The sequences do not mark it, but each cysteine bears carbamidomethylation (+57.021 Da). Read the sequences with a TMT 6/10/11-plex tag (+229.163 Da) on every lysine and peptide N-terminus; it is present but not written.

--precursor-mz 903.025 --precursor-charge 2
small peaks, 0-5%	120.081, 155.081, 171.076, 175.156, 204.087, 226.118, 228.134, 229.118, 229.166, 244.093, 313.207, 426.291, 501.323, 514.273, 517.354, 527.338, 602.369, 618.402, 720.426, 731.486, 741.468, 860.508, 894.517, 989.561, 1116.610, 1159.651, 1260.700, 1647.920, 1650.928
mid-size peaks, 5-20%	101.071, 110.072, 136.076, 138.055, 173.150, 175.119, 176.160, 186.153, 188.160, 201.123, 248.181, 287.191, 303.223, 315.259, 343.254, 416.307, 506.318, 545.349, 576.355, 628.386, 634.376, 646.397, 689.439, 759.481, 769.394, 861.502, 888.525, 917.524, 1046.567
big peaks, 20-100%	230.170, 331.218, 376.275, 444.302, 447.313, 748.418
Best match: TLTTLEGGNLEAK (confidence 99%)
Mods: only the fixed ones | Molecular formula: C73[13C]8H139N17[15N]2O26 | Monoisotopic mass: 1804.0348 Da | Matched intensity: 62% | Bonds covered: 11 of 12 | Protein: Lipocalin-1 (LCN1, P31025) | Protein positions: 58-70 | Measured neutral mass: 1804.035 Da | Peptide ends: one end was not made by the enzyme
Marked peaks:
* 376.275 = y1
* 447.313 = y2
* 576.355 = y3
* 689.439 = y4
* 860.508 = y6
* 917.524 = y7
* 1046.567 = y8
* 1159.651 = y9
* 1260.700 = y10
* 331.218 = b1
* 444.302 = b2
* 545.349 = b3
* 646.397 = b4
* 759.481 = b5
* 888.525 = b6
* 1116.610 = b9
* 426.291 = b2-H2O
* 527.338 = b3-H2O
* 628.386 = b4-H2O
* 741.468 = b5-H2O
* 303.223 = a1
* 416.307 = a2
* 517.354 = a3
* 618.402 = a4
* 731.486 = a5
* 894.517 = precursor-NH3²⁺
* 228.134 = int NL
* 244.093 = int EGG
* 230.170 = tag ion

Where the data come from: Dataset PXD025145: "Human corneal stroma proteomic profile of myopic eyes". Biological source: Homo sapiens. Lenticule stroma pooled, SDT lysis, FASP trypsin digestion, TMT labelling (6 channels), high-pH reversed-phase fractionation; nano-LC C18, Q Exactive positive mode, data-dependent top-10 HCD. Sample conditions: run type: fraction series; material: corneal stroma tissue (surgical lenticule); clinical group: myopia; tmt channels: low myopia (3 pools) and high myopia (3 pools); fraction: fraction 8. Proteins were cut into peptides with trypsin. Acquisition: HCD on Q Exactive.